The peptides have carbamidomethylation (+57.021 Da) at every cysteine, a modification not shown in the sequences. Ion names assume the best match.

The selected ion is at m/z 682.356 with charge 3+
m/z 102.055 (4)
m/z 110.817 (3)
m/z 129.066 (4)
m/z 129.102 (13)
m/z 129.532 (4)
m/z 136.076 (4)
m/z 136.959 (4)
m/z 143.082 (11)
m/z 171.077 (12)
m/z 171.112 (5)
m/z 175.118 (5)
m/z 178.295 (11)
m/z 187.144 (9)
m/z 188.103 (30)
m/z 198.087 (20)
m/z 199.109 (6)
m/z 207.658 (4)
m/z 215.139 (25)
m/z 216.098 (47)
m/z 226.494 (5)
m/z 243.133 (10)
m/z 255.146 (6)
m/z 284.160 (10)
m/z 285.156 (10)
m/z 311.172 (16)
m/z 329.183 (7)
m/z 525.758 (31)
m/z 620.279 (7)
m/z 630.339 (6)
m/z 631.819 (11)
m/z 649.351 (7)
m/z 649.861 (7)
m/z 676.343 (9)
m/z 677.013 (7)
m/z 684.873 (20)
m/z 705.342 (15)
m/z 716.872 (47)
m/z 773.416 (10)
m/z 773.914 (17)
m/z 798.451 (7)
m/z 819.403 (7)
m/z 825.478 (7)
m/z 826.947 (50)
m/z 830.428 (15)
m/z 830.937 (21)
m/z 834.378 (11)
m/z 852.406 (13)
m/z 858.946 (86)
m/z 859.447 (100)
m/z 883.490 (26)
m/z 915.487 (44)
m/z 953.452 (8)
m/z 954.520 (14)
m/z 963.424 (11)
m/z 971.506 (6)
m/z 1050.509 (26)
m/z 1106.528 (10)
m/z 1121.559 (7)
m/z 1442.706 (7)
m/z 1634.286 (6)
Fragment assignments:
  175.12 y1 +R
  1106.53 y10
  631.82 y11++ +R
  716.87 y13++ +AV
  773.42 y14++ +I
  830.43 y15++ +N
  858.95 y16++ +G
  915.49 y17++ +I
  216.10 b2 +NT
  329.18 b3 +I
  255.15 y2-NH3
  684.87 y13-CH4SO++
  826.95 y16-CH4SO++
  883.49 y17-CH4SO++
  198.09 b2-H2O
  311.17 b3-H2O
  188.10 a2
  285.16 internal IGN
  102.06 imm. E
  136.08 imm. Y
  773.91 y14++ M+1
  830.94 y15++ M+1
  859.45 y16++ M+1
Best match: NTIGNIAVRPGLEGYAM(+15.99)PR
Assignment confidence: 0.90
Elemental formula: C88H145N27O27S; Calculated mass: 2044.0524 Da; Backbone bonds with an ion: 8 of 18; Precursor neutral mass: 2044.046 Da

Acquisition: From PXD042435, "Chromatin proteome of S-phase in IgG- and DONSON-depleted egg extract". Biological source: Xenopus laevis. Conditions of this sample: material: egg extract replicating chromatin; fraction: band 06. Proteins were cut into peptides with trypsin. Instrument | Orbitrap Fusion Lumos.